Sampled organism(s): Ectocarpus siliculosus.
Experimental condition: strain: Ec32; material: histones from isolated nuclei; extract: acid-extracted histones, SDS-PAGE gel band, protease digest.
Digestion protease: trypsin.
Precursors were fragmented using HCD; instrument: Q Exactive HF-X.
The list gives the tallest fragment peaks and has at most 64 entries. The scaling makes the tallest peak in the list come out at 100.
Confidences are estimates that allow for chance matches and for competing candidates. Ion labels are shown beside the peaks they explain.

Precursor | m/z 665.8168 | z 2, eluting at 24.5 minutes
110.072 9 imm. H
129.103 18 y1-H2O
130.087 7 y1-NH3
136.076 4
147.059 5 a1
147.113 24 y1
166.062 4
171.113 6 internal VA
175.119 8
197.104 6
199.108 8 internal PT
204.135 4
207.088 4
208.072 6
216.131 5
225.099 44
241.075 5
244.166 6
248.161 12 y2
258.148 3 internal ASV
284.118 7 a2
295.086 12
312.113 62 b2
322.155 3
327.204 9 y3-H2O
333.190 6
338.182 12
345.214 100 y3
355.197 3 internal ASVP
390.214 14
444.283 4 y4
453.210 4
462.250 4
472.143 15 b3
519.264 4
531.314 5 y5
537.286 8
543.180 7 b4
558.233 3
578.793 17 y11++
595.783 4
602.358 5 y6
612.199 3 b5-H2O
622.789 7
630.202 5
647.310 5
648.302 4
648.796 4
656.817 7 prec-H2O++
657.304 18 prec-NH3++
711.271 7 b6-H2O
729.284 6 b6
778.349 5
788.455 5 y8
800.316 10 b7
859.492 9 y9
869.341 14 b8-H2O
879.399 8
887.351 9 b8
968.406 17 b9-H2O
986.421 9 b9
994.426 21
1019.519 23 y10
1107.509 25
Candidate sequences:
- C[Propionamide]HC[Carbamidomethyl]ASVASVPTK | 90%
Modifications: propionamide on C1 and carbamidomethylation on C3 | Formula: C54H91N17O18S2 | Monoisotopic mass: 1329.6169 Da | Bond coverage: 10 of 11 | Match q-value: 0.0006 | Organism: Ectocarpus siliculosus | Observed mass: 1329.619 Da